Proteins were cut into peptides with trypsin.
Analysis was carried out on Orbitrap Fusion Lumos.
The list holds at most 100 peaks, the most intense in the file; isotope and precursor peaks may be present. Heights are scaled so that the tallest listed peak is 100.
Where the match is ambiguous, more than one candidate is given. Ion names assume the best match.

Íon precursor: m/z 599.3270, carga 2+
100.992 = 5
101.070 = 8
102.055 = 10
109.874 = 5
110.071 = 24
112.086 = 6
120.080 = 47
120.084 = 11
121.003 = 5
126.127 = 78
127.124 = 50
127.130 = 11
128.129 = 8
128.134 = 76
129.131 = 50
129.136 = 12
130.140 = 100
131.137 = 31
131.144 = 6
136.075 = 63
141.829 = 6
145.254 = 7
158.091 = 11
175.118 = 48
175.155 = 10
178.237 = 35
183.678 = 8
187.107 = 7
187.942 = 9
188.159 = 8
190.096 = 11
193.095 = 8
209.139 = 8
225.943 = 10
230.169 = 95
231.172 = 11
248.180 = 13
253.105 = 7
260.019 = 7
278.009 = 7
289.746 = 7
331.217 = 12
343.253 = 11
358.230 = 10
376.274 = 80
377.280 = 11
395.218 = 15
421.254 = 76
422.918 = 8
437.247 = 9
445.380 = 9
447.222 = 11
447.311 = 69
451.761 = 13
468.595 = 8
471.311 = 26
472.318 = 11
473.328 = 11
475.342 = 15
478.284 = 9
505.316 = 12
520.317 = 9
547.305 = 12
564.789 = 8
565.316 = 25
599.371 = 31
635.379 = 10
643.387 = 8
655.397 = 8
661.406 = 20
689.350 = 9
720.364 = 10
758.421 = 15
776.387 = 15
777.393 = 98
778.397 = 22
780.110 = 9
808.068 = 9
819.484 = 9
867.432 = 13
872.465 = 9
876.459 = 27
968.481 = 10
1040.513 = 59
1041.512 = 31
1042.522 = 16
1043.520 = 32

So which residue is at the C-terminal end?
Arginine (R)

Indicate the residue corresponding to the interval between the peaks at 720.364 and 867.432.
Delta = 147.068; match: phenylalanine (F) (residue mass 147.068).

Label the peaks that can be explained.
175.118 [y(1)+] | 421.254 [y(3)+] | 720.364 [y(6)+] | 867.432 [y(7)+] | 331.217 [b(1)+] | 478.284 [b(2)+] | 565.316 [b(3)+] | 777.393 [b(5)+] | 876.459 [b(6)+] | 158.091 [y(1)-NH3+] | 547.305 [b(3)-H2O+] | 112.086 [R-NH3 immonium] | 120.080 [F immonium] | 230.169 [tag ion] | 126.127 [tag reporter] | 127.124 [tag reporter] | 127.130 [tag reporter] | 128.129 [tag reporter] | 128.134 [tag reporter] | 129.131 [tag reporter] | 129.136 [tag reporter] | 130.140 [tag reporter] | 131.137 [tag reporter] | 131.144 [tag reporter] | 231.172 [tag ion isotope] | 778.397 [b(5)+ isotope]

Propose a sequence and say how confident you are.
(+229.16)-TFSPDVFR, probability 0.99

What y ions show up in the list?
y1, y3, y6 and y7.

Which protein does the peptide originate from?
cysteine--tRNA ligase (CARS2, A0ABI7WHH2), residues 560 to 567.